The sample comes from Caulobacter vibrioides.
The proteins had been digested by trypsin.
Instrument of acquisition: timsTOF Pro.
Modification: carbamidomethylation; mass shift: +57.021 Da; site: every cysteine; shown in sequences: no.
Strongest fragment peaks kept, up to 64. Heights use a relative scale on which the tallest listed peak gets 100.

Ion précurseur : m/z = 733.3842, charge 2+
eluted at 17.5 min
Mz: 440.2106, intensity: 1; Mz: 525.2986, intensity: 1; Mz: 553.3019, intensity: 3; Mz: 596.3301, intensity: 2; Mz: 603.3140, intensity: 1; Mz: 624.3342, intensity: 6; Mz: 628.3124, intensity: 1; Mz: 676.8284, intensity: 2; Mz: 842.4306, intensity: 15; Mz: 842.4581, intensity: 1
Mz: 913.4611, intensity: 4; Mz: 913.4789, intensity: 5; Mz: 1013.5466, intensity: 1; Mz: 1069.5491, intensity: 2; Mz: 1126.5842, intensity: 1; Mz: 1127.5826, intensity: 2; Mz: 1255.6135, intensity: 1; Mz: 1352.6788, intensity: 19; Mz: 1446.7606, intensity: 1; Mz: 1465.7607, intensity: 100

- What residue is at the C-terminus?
  Arginine (R).

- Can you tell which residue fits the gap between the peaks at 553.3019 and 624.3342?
  The difference is 71.0323, which corresponds to alanine (A), residue mass 71.0371.

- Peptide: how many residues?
  Length: 15 residues.

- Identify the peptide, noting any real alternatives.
  LPEGGVAPAAADELR
How sure: 99%
Competing matches: nothing close

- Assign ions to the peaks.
  internal-PEGGV: 440.2106
a6: 525.2986
b6: 553.3019
y5: 603.3140
b7: 624.3342
y13^2: 628.3124
y8: 842.4306
y9: 913.4789
y11: 1069.5491
y12: 1126.5842
y13: 1255.6135
y14: 1352.6788
precursor: 1465.7607